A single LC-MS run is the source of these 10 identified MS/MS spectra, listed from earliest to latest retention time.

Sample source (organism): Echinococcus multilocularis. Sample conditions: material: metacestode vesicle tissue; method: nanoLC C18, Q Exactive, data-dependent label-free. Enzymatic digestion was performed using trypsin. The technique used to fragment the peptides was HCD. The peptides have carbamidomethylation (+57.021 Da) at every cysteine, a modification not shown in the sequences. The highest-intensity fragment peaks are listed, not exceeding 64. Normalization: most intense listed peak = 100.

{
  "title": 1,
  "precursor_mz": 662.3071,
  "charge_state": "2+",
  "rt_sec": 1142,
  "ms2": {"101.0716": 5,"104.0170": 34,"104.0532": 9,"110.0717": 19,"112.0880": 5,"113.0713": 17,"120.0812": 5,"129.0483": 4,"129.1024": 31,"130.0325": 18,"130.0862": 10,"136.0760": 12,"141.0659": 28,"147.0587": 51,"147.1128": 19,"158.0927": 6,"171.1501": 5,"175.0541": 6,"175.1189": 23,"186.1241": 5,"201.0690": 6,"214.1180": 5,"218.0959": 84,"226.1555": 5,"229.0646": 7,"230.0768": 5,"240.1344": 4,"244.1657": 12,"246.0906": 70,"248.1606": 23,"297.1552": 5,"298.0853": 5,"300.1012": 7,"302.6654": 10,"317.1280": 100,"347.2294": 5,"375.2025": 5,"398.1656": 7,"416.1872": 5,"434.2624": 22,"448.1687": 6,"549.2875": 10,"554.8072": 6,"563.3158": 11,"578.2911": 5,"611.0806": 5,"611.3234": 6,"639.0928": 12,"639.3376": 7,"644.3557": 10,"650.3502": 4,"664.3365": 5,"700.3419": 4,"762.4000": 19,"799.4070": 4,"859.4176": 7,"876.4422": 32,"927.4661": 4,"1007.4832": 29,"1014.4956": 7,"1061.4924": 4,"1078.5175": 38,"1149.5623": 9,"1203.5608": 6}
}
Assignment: GDHSQVSFYQR (probable)
Molecular formula: C57H82N18O19; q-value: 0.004
Peak assignments: 101.0716 (imm. Q); 110.0717 (imm. H); 112.0880 (imm. R-NH3); 120.0812 (imm. F); 136.0760 (imm. Y); 158.0927 (y1-NH3+); 175.1189 (y1+); 700.3419 (y5+); 799.4070 (y6+); 927.4661 (y7+); 1014.4956 (y8+)

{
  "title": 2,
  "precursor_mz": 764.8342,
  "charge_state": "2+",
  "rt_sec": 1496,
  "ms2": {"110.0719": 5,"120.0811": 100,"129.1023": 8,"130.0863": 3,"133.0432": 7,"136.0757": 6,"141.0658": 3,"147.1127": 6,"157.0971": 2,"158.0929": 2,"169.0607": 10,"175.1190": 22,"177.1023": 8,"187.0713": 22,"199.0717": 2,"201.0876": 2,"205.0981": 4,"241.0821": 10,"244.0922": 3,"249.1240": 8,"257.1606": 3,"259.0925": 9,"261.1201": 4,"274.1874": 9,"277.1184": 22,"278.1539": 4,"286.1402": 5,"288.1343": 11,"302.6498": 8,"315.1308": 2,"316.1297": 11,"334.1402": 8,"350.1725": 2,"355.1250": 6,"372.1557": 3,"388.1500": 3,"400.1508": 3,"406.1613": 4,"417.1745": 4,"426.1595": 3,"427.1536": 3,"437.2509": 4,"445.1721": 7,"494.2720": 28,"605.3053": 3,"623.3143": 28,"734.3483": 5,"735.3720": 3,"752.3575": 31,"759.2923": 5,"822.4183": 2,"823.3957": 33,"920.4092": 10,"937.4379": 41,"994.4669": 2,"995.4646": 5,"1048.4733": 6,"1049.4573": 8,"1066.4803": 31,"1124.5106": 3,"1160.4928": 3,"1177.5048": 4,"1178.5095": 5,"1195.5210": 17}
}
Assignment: EGFEENAEEGYVR (confident)
Molecular formula: C65H93N17O26; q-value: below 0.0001
Peak assignments: 120.0811 (imm. F); 136.0757 (imm. Y); 158.0929 (y1-NH3+); 169.0607 (b2-H2O+); 175.1190 (y1+); 177.1023 (int. GF-CO); 187.0713 (b2+); 201.0876 (int. AE); 205.0981 (int. GF); 241.0821 (int. EE-H2O); 244.0922 (int. EN); 249.1240 (int. FE-CO); 257.1606 (y2-NH3+); 259.0925 (int. EE); 274.1874 (y2+); 277.1184 (int. FE); 315.1308 (int. ENA); 316.1297 (b3-H2O+); 334.1402 (b3+); 388.1500 (int. FEE-H2O); 406.1613 (int. FEE); 437.2509 (y3+); 445.1721 (b4-H2O+); 494.2720 (y4+); 605.3053 (y5-H2O+); 623.3143 (y5+); 734.3483 (y6-H2O+); 752.3575 (y6+); 759.2923 (b7-H2O+); 823.3957 (y7+); 920.4092 (y8-NH3+); 937.4379 (y8+); 1048.4733 (y9-H2O+); 1049.4573 (y9-NH3+); 1066.4803 (y9+); 1177.5048 (y10-H2O+); 1178.5095 (y10-H2O+ isotope); 1195.5210 (y10+)

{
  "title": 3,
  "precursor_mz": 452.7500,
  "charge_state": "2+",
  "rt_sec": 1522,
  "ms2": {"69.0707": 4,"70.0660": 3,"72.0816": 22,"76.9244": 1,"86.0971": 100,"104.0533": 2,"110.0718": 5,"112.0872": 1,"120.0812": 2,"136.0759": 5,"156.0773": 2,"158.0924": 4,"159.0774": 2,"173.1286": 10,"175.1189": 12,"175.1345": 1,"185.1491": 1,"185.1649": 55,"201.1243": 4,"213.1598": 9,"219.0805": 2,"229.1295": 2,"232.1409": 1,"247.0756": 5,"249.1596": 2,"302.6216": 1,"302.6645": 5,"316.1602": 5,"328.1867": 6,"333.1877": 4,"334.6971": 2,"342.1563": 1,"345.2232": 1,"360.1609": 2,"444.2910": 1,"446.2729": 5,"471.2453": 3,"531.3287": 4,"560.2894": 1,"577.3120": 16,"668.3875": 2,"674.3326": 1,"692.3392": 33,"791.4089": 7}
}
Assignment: IVDMLSAR (confident)
Molecular formula: C38H69N11O12S; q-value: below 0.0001
Peak assignments: 72.0816 (imm. V); 86.0971 (imm. L/I); 104.0533 (imm. M); 112.0872 (imm. R-NH3); 158.0924 (y1-NH3+); 159.0774 (int. SA); 173.1286 (int. LS-CO); 175.1189 (y1+); 185.1649 (a2+); 201.1243 (int. LS); 213.1598 (b2+); 219.0805 (int. DM-CO); 229.1295 (y2-NH3+); 247.0756 (int. DM); 316.1602 (y3-NH3+); 328.1867 (b3+); 333.1877 (y3+); 360.1609 (int. DML); 446.2729 (y4+); 560.2894 (y5-NH3+); 577.3120 (y5+); 674.3326 (y6-H2O+); 692.3392 (y6+); 791.4089 (y7+)

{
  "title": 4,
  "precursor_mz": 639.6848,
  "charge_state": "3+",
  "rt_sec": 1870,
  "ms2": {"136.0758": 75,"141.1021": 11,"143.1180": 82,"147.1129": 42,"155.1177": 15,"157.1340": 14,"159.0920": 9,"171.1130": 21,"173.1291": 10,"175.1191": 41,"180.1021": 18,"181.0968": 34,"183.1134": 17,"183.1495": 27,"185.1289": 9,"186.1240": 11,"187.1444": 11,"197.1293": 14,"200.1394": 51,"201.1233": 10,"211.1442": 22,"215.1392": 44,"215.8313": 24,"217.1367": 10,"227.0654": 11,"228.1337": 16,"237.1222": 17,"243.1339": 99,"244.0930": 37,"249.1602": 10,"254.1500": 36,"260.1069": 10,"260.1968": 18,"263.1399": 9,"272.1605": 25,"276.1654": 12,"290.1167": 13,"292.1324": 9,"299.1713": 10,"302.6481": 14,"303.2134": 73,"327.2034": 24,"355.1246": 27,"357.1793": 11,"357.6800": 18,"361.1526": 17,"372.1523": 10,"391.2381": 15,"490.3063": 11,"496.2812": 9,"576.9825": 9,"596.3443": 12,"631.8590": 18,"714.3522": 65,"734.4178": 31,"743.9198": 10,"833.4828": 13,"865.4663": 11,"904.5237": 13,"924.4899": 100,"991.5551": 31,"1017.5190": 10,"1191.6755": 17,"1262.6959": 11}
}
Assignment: GIQDQLASLSAVTSKDKR (confident)
Molecular formula: C80H141N25O29; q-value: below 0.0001
Peak assignments: 143.1180 (a2+); 171.1130 (b2+); 175.1191 (y1+); 254.1500 (int. LAS-H2O); 272.1605 (int. LAS); 299.1713 (b3+); 303.2134 (y2+); 357.1793 (int. IQD); 372.1523 (int. QDQ); 496.2812 (y9++); 596.3443 (y11++); 631.8590 (y12++); 734.4178 (y6+); 743.9198 (y14-NH3++); 833.4828 (y7+); 865.4663 (y16-NH3++); 904.5237 (y8+); 991.5551 (y9+); 1191.6755 (y11+)

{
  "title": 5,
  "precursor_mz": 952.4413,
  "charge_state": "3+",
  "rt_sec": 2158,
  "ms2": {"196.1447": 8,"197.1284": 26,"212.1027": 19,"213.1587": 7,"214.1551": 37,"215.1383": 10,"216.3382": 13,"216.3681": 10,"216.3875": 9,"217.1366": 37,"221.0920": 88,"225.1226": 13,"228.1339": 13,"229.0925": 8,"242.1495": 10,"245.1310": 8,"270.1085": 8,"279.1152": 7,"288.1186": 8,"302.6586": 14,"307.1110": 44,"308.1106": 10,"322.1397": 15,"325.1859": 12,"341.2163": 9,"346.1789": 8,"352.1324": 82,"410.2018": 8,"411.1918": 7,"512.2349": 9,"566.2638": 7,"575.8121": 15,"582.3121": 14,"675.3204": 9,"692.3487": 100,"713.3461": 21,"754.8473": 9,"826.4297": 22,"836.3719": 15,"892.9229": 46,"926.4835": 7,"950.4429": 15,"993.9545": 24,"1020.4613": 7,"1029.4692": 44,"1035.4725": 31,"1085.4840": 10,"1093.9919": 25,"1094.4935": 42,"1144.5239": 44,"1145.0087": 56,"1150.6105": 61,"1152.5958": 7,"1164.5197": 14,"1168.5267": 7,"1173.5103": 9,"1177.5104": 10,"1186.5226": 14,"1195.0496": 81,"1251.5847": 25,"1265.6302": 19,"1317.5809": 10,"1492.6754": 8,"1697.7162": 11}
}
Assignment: QLGETSSSNCANNNLDPNILMCFKK (probable)
Molecular formula: C117H191N35O42S3; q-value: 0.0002
Peak assignments: 214.1551 (a2+); 225.1226 (b2-NH3+); 242.1495 (b2+); 410.2018 (b4-H2O+); 512.2349 (b5-NH3+); 575.8121 (y9++); 713.3461 (y5+); 826.4297 (y6+); 1150.6105 (y9+); 1265.6302 (y10+)

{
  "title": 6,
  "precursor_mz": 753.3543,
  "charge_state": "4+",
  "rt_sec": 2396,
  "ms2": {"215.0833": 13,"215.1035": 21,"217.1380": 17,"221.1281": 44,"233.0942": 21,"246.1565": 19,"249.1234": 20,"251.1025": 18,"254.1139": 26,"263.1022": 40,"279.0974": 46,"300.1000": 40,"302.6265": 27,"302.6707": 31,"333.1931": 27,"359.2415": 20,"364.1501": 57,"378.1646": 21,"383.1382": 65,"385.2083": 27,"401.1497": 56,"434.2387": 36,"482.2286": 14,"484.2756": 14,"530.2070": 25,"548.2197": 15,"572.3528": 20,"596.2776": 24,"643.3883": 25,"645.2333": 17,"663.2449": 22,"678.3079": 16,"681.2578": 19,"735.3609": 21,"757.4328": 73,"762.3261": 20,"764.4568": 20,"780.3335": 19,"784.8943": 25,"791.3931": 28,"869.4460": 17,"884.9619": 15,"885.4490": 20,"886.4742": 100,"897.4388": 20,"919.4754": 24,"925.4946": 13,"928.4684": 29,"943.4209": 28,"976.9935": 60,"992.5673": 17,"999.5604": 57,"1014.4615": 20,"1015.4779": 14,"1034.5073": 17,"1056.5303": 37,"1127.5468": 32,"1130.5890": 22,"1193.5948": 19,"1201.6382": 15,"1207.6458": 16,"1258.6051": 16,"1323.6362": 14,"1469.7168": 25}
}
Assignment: EGMTFDVYDPSSLVFEHHKLEDTWK (confident)
Molecular formula: C137H196N32O43S; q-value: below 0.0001
Peak assignments: 300.1000 (b3-H2O+); 333.1931 (y2+); 364.1501 (int. TFD); 378.1646 (int. DVY); 385.2083 (int. PSSL); 401.1497 (b4-H2O+); 434.2387 (y3+); 484.2756 (int. PSSLV); 548.2197 (b5-H2O+); 663.2449 (b6-H2O+); 678.3079 (y5+); 681.2578 (b6+); 735.3609 (y11++); 784.8943 (y12++); 791.3931 (y6+); 884.9619 (y14++); 919.4754 (y7+); 928.4684 (y15++); 976.9935 (y16++); 1034.5073 (y17++); 1193.5948 (y9+); 1469.7168 (y11+)

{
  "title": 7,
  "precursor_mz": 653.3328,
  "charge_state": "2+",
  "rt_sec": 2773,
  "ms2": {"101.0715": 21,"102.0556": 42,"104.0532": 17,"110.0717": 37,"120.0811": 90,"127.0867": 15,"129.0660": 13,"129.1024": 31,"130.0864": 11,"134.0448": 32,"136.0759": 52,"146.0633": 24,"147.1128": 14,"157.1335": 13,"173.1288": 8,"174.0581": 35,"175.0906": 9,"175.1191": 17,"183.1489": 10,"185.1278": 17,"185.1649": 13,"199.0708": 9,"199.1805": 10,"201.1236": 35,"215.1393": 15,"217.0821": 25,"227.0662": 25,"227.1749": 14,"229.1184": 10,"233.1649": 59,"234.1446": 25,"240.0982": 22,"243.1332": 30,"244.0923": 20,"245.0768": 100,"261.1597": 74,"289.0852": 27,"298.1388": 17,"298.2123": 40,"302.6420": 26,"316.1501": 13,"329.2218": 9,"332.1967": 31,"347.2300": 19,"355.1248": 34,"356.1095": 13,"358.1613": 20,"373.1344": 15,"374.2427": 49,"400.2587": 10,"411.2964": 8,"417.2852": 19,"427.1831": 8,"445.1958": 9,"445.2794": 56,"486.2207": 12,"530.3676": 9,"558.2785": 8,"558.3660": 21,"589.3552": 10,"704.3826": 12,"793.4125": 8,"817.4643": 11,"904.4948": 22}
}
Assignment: (ac)-MDLSLDEIISK (confident)
Molecular formula: C56H96N12O21S; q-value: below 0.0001
Peak assignments: 102.0556 (imm. E); 104.0532 (imm. M); 129.1024 (y1-H2O+); 130.0864 (y1-NH3+); 146.0633 (a1+); 147.1128 (y1+); 174.0581 (b1+); 234.1446 (y2+); 289.0852 (b2+); 329.2218 (y3-H2O+); 347.2300 (y3+); 589.3552 (y5+); 704.3826 (y6+); 817.4643 (y7+); 904.4948 (y8+)

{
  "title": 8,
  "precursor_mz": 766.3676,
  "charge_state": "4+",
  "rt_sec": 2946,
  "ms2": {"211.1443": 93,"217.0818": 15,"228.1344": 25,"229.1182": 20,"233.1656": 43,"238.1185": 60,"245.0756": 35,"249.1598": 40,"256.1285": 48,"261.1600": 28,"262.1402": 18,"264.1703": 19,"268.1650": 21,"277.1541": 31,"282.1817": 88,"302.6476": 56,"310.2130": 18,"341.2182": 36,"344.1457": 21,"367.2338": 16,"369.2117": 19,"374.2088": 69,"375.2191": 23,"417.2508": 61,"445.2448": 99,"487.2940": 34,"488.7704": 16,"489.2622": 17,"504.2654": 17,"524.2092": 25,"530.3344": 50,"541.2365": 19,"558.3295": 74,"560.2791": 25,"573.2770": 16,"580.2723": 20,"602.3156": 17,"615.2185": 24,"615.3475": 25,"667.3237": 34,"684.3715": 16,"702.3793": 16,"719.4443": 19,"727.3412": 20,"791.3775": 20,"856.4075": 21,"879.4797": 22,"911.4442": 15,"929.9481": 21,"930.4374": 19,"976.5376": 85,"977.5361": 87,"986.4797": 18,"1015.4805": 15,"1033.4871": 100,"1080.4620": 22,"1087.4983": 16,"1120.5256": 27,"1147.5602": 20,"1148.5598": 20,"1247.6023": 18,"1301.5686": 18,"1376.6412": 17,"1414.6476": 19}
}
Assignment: APIYLGSSEDVDEVVHFLAEAGKGDNCVA (probable)
Molecular formula: C133H204N34O47S; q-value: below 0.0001
Peak assignments: 264.1703 (b3-H2O+); 282.1817 (b3+); 344.1457 (int. EDV); 374.2088 (int. PIY); 417.2508 (a4+); 445.2448 (b4+); 487.2940 (int. PIYL); 530.3344 (a5+); 558.3295 (b5+); 615.3475 (b6+); 667.3237 (y13-H2O++); 684.3715 (b7-H2O+); 702.3793 (b7+); 856.4075 (b16++); 929.9481 (b17++); 986.4797 (b18++); 1015.4805 (y19++); 1033.4871 (b10+); 1247.6023 (b12+); 1376.6412 (b13+)

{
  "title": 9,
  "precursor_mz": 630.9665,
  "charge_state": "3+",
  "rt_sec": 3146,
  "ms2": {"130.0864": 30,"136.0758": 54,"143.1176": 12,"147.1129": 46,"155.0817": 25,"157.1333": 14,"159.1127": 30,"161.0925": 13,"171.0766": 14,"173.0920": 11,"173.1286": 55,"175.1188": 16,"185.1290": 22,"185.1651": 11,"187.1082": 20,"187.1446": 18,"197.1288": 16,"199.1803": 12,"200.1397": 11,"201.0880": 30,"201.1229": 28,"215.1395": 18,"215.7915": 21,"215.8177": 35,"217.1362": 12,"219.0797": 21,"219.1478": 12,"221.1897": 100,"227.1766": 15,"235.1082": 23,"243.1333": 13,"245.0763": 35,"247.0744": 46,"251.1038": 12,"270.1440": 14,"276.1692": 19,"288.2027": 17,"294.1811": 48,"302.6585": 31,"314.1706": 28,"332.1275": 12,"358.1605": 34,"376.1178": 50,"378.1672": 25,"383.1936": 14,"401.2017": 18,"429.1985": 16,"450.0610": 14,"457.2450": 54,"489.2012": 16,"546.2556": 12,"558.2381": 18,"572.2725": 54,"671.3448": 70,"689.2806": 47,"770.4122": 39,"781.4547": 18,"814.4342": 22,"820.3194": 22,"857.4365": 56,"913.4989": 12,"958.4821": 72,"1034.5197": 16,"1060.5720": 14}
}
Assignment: MDELAEMLTSVVDYFK (confident)
Molecular formula: C84H131N17O28S2; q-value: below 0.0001
Peak assignments: 130.0864 (y1-NH3+); 136.0758 (imm. Y); 147.1129 (y1+); 157.1333 (int. LA-CO); 159.1127 (int. SV-CO); 173.0920 (int. AE-CO); 185.1290 (int. LA); 187.1082 (int. SV); 187.1446 (int. LT-CO); 197.1288 (int. LT-H2O); 201.0880 (int. AE); 215.1395 (int. LT); 219.0797 (a2+); 243.1333 (int. EL); 245.0763 (int. DE); 247.0744 (b2+); 276.1692 (y2-H2O+); 294.1811 (y2+); 314.1706 (int. ELA); 332.1275 (int. AEM); 358.1605 (int. DEL); 376.1178 (b3+); 378.1672 (int. VDY); 401.2017 (int. SVVD); 429.1985 (int. DELA); 457.2450 (y3+); 489.2012 (b4+); 572.2725 (y4+); 671.3448 (y5+); 689.2806 (b6+); 770.4122 (y6+); 820.3194 (b7+); 857.4365 (y7+); 958.4821 (y8+)

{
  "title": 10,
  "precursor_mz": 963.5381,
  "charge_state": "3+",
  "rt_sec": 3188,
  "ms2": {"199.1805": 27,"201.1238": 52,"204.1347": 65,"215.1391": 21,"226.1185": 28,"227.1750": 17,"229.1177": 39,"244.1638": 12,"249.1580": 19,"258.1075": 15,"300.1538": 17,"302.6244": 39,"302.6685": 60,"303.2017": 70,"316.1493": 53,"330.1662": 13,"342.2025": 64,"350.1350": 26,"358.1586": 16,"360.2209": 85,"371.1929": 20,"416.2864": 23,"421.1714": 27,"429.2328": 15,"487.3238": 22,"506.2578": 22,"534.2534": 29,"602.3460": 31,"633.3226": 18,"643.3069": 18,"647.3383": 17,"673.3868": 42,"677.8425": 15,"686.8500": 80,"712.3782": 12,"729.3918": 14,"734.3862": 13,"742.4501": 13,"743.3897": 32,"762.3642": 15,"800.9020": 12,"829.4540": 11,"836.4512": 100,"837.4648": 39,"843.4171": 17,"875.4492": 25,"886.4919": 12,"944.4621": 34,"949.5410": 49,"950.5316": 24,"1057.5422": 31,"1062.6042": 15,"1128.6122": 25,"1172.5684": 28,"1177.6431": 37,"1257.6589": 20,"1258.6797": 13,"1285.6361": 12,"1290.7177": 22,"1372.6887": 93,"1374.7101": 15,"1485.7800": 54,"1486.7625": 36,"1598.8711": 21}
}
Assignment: SLDLTSLRELEDLIIDLIYADAIVGK (confident)
Molecular formula: C130H218N30O43; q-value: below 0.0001
Peak assignments: 199.1805 (int. LI-CO); 201.1238 (b2+); 204.1347 (y2+); 215.1391 (int. LT); 227.1750 (int. LI); 229.1177 (int. LD); 244.1638 (y5++); 258.1075 (int. ADA); 300.1538 (int. DAI); 303.2017 (y3+); 316.1493 (b3+); 330.1662 (int. DLT); 342.2025 (int. LDL); 350.1350 (int. YAD); 358.1586 (int. LED); 371.1929 (int. ADAI); 416.2864 (y4+); 421.1714 (int. YADA); 429.2328 (b4+); 487.3238 (y5+); 602.3460 (y6+); 673.3868 (y7+); 677.8425 (b12-H2O++); 686.8500 (b12++); 712.3782 (b7-H2O+); 734.3862 (b13-H2O++); 743.3897 (b13++); 836.4512 (y8+); 886.4919 (b8+); 949.5410 (y9+); 1062.6042 (y10+); 1128.6122 (b10+); 1177.6431 (y11+); 1257.6589 (b11+); 1290.7177 (y12+); 1372.6887 (b12+); 1485.7800 (b13+); 1598.8711 (b14+)